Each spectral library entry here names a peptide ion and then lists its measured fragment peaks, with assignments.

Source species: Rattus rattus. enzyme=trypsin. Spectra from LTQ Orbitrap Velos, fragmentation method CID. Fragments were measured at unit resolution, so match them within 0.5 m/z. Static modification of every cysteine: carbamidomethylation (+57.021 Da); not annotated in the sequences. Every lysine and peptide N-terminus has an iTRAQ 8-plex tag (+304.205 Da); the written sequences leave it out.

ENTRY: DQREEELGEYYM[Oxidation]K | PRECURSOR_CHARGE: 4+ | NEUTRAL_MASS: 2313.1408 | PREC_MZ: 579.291
219.19 [2]
230.14 [2]
267.87 [2]
299.82 [9] <y2^2+>
381.45 [16] <y3^2+>
420.37 [9] <b1>
450.61 [3]
451.42 [41] <y1>
452.42 [6] <y1 isotope>
462.97 [8] <y4^2+>
518.84 [3]
534.40 [4]
544.68 [2]
546.41 [3] <b6^2+>
597.66 [3]
598.45 [35] <y2>
599.44 [7] <y2 isotope>
600.52 [3]
602.97 [9] <b7^2+>
611.26 [4]
622.20 [8]
622.89 [5]
631.59 [5] <b8^2+>
632.73 [4]
671.14 [6]
696.11 [63] <b9^2+>
697.06 [8]
698.72 [2]
699.67 [4]
761.54 [7] <y3>
762.54 [2] <y3 isotope>
763.62 [2]
768.66 [4]
777.68 [100] <b10^2+>
778.53 [18]
850.14 [4]
851.13 [2]
859.22 [38] <b11^2+>
860.10 [10]
941.23 [3]
END
Estimated confidence: 99%

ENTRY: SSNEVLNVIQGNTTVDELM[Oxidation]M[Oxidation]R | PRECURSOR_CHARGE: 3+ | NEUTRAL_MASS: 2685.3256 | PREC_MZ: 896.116
310.34 [10]
320.33 [10]
321.25 [11]
322.32 [37] <y2>
327.33 [16]
405.26 [11]
469.24 [22] <y3>
582.36 [19] <y4>
711.26 [10]
712.38 [14]
722.48 [19] <b4>
821.51 [13] <b5>
822.67 [14]
826.40 [100] <y6>
827.53 [47] <y6 isotope>
828.56 [16]
829.50 [10]
922.42 [16]
926.57 [12]
934.66 [27] <b6>
1026.61 [29] <y8>
1027.56 [11] <y8 isotope>
1048.71 [31] <b7>
1110.67 [12] <y9-17>
1119.60 [11]
1147.86 [53] <b8 or y20^2+>
1148.71 [12]
1260.83 [53] <b9>
1261.77 [25] <b9 isotope>
1281.65 [24] <y11-17>
1282.70 [12] <y11-17 isotope>
1298.70 [24] <y11>
1299.96 [21]
1384.73 [19]
1388.98 [32] <b10>
1389.95 [10] <b10 isotope>
1409.62 [23]
1426.75 [14] <y12>
1539.99 [12]
1541.84 [10]
END
Estimated confidence: 99%

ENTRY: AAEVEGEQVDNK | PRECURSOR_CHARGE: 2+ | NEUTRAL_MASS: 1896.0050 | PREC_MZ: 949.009
376.36 [52] <b1>
447.37 [31] <b2>
451.43 [20] <y1>
548.29 [26] <a3 or y2-17>
565.35 [75] <y2>
566.32 [11] <y2 isotope>
576.32 [53] <b3>
675.54 [29] <b4>
680.46 [18] <y3>
804.54 [69] <b5>
861.59 [21] <b6>
885.44 [12]
887.41 [13]
907.73 [23] <y5>
916.83 [67]
917.68 [52]
990.55 [60] <b7>
991.56 [15] <b7 isotope>
1093.64 [62] <y7>
1094.64 [19] <y7 isotope>
1118.58 [20] <b8>
1119.67 [16] <b8 isotope>
1217.56 [35] <b9>
1222.63 [38] <y8>
1223.73 [19] <y8 isotope>
1321.74 [29] <y9>
1332.71 [72] <b10>
1333.73 [36] <b10 isotope>
1446.81 [16] <b11>
1447.86 [12] <b11 isotope>
1450.81 [11] <y10>
1521.90 [28] <y11>
1522.76 [20] <y11 isotope>
1574.76 [16]
1575.74 [12]
1592.75 [100]
1593.75 [75]
1677.75 [14]
1678.81 [25]
1679.88 [21]
END
Estimated confidence: 99%